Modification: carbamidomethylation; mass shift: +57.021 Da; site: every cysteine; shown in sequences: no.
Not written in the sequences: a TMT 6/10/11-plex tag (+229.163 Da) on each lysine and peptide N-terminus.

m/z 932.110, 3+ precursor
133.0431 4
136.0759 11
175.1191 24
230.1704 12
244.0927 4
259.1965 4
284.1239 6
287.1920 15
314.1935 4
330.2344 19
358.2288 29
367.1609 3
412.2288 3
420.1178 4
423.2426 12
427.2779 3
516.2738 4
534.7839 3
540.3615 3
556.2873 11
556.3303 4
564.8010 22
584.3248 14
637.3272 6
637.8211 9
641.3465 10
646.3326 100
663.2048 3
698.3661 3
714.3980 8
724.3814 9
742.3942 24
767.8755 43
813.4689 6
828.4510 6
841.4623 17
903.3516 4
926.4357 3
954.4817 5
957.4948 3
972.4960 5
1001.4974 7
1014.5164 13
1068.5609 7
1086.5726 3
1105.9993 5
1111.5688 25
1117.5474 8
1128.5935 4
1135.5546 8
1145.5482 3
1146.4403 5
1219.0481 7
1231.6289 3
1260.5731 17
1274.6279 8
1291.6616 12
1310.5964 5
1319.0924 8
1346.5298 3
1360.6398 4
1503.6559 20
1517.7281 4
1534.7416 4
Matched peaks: y1 (175.1191) | y6 2+ (423.2426) | y8 2+ (516.2738) | y9 (1128.5935) | y9 2+ (564.8010) | y10 (1291.6616) | y10 2+ (646.3326) | y13 (1534.7416) | y13 2+ (767.8755) | y20 2+ (1105.9993) | y22 2+ (1219.0481) | b1 (287.1920) | b2 (358.2288) | b4 (584.3248) | b5 (641.3465) | b6 (742.3942) | b7 (841.4623) | b8 (1001.4974) | b10 (1145.5482) | b11 (1260.5731) | b14 (1503.6559) | b23 2+ (1310.5964) | y2-NH3 (314.1935) | y3-NH3 (427.2779) | y4-NH3 (540.3615) | y6-NH3 (828.4510) | y7-NH3 (957.4948) | y8-NH3 (1014.5164) | y9-NH3 (1111.5688) | y9-NH3 2+ (556.2873) | y10-NH3 (1274.6279) | y10-H2O 2+ (637.3272) | y10-NH3 2+ (637.8211) | y13-NH3 (1517.7281) | b6-H2O (724.3814) | a1 (259.1965) | a2 (330.2344) | a4 (556.3303) | a6 (714.3980) | a7 (813.4689) | a10 (1117.5474) | precursor-NH3 3+ (926.4357) | internal DGA (244.0927) | internal PEG (284.1239) | internal CGSD (420.1178) | immonium C(cam) (133.0431) | immonium Y (136.0759) | whole tag (230.1704)
Top hit: GAPEGTVCGSDGADYPGECQLLRR
Reliability: 0.99
Matched intensity: 89% | Protein match: Agrin (AGRN, O00468) | Position in protein: 278-301 | Taxon: Homo sapiens

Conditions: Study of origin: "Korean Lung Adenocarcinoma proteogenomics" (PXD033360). Origin (species): Homo sapiens. The sample: material: lung tissue; clinical group: never-smoker lung adenocarcinoma without EGFR or ALK alteration; extract: tryptic peptides, high-pH reversed-phase fraction, global proteome; fraction: 15. The enzyme used for digestion was trypsin. Setup: Q Exactive, HCD.